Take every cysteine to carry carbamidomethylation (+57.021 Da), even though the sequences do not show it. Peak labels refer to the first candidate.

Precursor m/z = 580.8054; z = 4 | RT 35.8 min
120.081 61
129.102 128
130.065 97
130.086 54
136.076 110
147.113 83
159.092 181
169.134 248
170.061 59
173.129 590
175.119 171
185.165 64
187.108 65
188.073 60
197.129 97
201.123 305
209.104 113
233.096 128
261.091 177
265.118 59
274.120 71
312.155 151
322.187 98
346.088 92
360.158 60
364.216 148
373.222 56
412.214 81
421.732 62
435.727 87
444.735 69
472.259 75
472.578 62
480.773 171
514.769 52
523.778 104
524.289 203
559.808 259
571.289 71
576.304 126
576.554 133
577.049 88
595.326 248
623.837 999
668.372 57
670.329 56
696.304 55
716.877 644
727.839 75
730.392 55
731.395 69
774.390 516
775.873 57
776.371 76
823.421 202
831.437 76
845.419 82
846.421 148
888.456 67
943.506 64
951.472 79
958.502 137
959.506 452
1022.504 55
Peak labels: 623.837 y12²⁺, 716.877 y13²⁺, 774.390 y14²⁺, 559.808 y10²⁺, 169.134 internal PV-CO, 595.326 y11²⁺, 524.289 y9²⁺, 159.092 immonium W, 175.119 y1, 480.773 y8²⁺, 312.155 internal PVD, 576.554 precursor-H2O⁴⁺ isotope, 576.304 precursor-H2O⁴⁺, 136.076 immonium Y, 197.129 internal PV, 435.727 b7-H2O²⁺, 472.259 y8-NH3²⁺, 444.735 b7²⁺, 888.456 b7, 943.506 y8-NH3, 120.081 immonium F, 265.118 a2
Possible sequences:
#1 EYRKPVDWGAASPAVQSFRR, probable, 90%
PTMs: none | Molecular formula: C104H158N32O29 | Theoretical neutral mass: 2319.1872 Da | Precursor error: +2.3 ppm | Backbone bonds with an ion: 8 of 19 | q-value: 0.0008 | Protein: Gamma-crystallin S (CRYGS, P06504) | Position in protein: 156-175 | Order taken from the database: E1-V6, P13-R19

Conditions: Source organism: Bos taurus. Sample conditions: material: lens cortex (laser capture microdissected). The enzyme used for digestion was trypsin. MS2 spectra: HCD, acquired on Q Exactive Plus.